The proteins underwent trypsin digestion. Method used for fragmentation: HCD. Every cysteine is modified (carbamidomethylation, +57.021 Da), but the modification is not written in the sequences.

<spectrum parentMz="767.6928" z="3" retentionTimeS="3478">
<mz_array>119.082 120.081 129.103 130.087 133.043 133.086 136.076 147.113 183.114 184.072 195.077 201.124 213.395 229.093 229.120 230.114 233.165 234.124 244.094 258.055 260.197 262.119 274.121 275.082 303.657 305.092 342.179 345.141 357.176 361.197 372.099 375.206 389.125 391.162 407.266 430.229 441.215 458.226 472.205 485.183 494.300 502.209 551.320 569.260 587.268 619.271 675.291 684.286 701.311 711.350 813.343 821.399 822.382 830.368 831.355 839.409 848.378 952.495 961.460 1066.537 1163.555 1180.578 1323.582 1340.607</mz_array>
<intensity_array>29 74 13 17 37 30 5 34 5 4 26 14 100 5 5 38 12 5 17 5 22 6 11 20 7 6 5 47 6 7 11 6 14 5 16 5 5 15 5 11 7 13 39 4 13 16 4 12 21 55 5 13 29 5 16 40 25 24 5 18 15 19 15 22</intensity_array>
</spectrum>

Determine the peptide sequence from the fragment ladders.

Precursor (3+) at m/z 767.6928: neutral mass 2300.057 Da.

Stepping through the y ions from the C-terminus, beginning from water plus a proton (19.018):
y1 147.113: +128.095 = K
y2 260.197: +113.084 = L/I
y3 407.266: +147.069 = F
y4 494.300: +87.034 = S
y5 551.320: +57.020 = G
y6 711.350: +160.030 = C(+57.02)
y7 839.409: +128.059 = Q
y8 952.495: +113.086 = L/I
y9 1066.537: +114.042 = N
y10 1180.578: +114.041 = N
y11 1340.607: +160.029 = C(+57.02)
MH+ - last y ion: 960.46 = an open gap

b series, reading in from the N-terminus, initial value a proton (1.007):
b2 230.114: +229.107 = perhaps Q + T (order unknown)
b3 345.141: +115.027 = D
b4 458.226: +113.085 = L/I
b5 587.268: +129.042 = E
b6 701.311: +114.043 = N
b7 848.378: +147.067 = F
b8 961.460: +113.082 = L/I

These singly charged ions give only part of the sequence: <gap 229.107>DLENFLCNNLQCGSFLK. Mass does not tell L from I, so L stands for either.

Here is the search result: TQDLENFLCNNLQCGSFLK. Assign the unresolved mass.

229.107: TQ, 229.106 by calculation
Its calculated mass is 2300.057 Da, and the precursor gives 2300.057.

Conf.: 99%
Peak annotations: imm(F) = 120.081; y1-H2O = 129.103; y1-NH3 = 130.087; imm(C(cam)) = 133.043; y1 = 147.113; DL-CO internal = 201.124; NN internal = 229.093; DL internal = 229.120; b2 = 230.114; NF-CO internal = 234.124; QD internal = 244.094; y2 = 260.197; NF internal = 262.119; LC internal = 274.121; CN internal = 275.082; CGS internal = 305.092; NNL internal = 342.179; b3 = 345.141; QDL internal = 357.176; NFL internal = 375.206; CNN internal = 389.125; ENF internal = 391.162; y3 = 407.266; a4 = 430.229; b4 = 458.226; DLEN internal = 472.205; y4 = 494.300; LCNN internal = 502.209; y5 = 551.320; b5-H2O = 569.260; b5 = 587.268; b6-NH3 = 684.286; b6 = 701.311; y6 = 711.350; y7-H2O = 821.399; y7-NH3 = 822.382; b7-H2O = 830.368; b7-NH3 = 831.355; y7 = 839.409; b7 = 848.378; y8 = 952.495; b8 = 961.460; y9 = 1066.537; y10-NH3 = 1163.555; y10 = 1180.578; y11-NH3 = 1323.582; y11 = 1340.607